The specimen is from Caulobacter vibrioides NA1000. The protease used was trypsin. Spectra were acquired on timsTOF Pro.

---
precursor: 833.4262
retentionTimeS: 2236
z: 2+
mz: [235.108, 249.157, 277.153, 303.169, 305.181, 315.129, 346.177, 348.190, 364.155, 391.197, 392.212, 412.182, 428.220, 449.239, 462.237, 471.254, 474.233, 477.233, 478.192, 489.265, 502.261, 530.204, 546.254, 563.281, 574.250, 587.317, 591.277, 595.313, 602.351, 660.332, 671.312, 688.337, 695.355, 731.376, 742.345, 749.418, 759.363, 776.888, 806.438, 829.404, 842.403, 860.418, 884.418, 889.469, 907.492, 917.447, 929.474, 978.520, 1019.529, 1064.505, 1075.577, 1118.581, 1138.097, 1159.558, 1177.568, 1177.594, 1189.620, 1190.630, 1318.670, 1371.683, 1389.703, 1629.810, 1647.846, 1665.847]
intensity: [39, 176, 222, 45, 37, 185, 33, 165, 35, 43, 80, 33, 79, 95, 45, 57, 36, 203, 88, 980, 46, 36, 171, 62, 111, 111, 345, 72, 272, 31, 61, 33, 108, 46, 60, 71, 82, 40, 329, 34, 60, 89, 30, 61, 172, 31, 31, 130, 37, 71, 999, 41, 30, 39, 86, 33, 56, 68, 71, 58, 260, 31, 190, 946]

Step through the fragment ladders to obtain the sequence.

Charge 2+ and m/z 833.4262 put the neutral mass of the precursor at 1664.838 Da.

y series, C-terminal residue first, counted from water plus a proton (19.018):
y 305.181: +286.163 = a gap (residues unknown)
y 392.212: +87.031 = S
y 489.265: +97.053 = P
y 602.351: +113.086 = L/I
y 749.418: +147.067 = F
y 806.438: +57.020 = G
y 907.492: +101.054 = T
y 978.520: +71.028 = A
y 1075.577: +97.057 = P
y 1189.620: +114.043 = N
y 1318.670: +129.050 = E
y 1389.703: +71.033 = A
What is left from the last y ion to MH+: 276.14 = a gap that could be L/I + Y

b ladder from the N-terminus, baseline proton = 1.007:
b2 277.153: +276.146 = a gap that could be L/I + Y
b3 348.190: +71.037 = A
b4 477.233: +129.043 = E
b5 591.277: +114.044 = N
b6 688.337: +97.060 = P
b7 759.363: +71.026 = A
b8 860.418: +101.055 = T
b9 917.447: +57.029 = G
b10 1064.505: +147.058 = F
b11 1177.594: +113.089 = L/I

Result: <276.146>AENPATGFLPS<286.163>, incomplete where a mass is shown. L stands for leucine or isoleucine, which have the same mass.

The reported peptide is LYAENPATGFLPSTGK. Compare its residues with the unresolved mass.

276.146 = LY (calculated 276.147)
286.163 = TGK (calculated 286.164)
Its calculated mass is 1664.841 Da, and the precursor gives 1664.838.

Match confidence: 99%
Marked peaks:
305.181	y(3)
392.212	y(4)
489.265	y(5)
602.351	y(6)
749.418	y(7)
806.438	y(8)
907.492	y(9)
978.520	y(10)
1075.577	y(11)
1189.620	y(12)
595.313	y(12)++
1318.670	y(13)
1389.703	y(14)
695.355	y(14)++
776.888	y(15)++
277.153	b(2)
348.190	b(3)
477.233	b(4)
591.277	b(5)
688.337	b(6)
759.363	b(7)
860.418	b(8)
917.447	b(9)
1064.505	b(10)
1177.594	b(11)
471.254	y(5)-H2O
889.469	y(9)-H2O
1371.683	y(14)-H2O
574.250	b(5)-NH3
671.312	b(6)-NH3
742.345	b(7)-NH3
842.403	b(8)-H2O
1159.558	b(11)-H2O
249.157	a(2)
449.239	a(4)
563.281	a(5)
660.332	a(6)
731.376	a(7)
1665.847	parent
235.108	internal YA
315.129	internal AEN
412.182	internal AENP
474.233	internal PATGF
478.192	internal YAEN
587.317	internal PATGFL
1190.630	y(12) M+1